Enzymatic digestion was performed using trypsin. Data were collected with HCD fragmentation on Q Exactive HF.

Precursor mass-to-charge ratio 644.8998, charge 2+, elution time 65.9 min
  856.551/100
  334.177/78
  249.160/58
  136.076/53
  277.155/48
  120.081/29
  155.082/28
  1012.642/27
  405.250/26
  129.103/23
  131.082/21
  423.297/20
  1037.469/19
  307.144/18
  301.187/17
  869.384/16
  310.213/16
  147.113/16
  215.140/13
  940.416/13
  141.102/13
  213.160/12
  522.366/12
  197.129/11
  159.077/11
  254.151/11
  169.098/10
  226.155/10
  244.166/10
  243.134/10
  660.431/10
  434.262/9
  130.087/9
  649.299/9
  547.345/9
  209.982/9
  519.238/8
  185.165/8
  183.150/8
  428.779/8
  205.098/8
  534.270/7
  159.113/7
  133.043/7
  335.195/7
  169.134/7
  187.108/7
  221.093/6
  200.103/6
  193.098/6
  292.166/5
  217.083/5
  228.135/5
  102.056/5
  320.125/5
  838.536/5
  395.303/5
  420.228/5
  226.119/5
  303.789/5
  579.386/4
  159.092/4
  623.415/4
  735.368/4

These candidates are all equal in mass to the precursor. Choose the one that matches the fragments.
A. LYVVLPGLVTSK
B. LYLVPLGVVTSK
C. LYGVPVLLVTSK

LYGVPVLLVTSK (C).

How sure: 99%
Fragment matches:
147.113  y1 +K
335.195  y3 +TS
434.262  y4 +V
547.345  y5 +L
660.431  y6 +L
856.551  y8 +PV
428.779  y8++
1012.642  y10 +GV
277.155  b2 +LY
334.177  b3 +G
129.103  y1-H2O
130.087  y1-NH3
838.536  y8-H2O
249.160  a2
169.134  internal-VP-CO
185.165  internal-VL-CO
193.098  internal-YG-CO
197.129  internal-VP
213.160  internal-VL
221.093  internal-YG
254.151  internal-GVP
310.213  internal-PVL
423.297  internal-PVLL
522.366  internal-PVLLV
623.415  internal-PVLLVT
136.076  immonium Y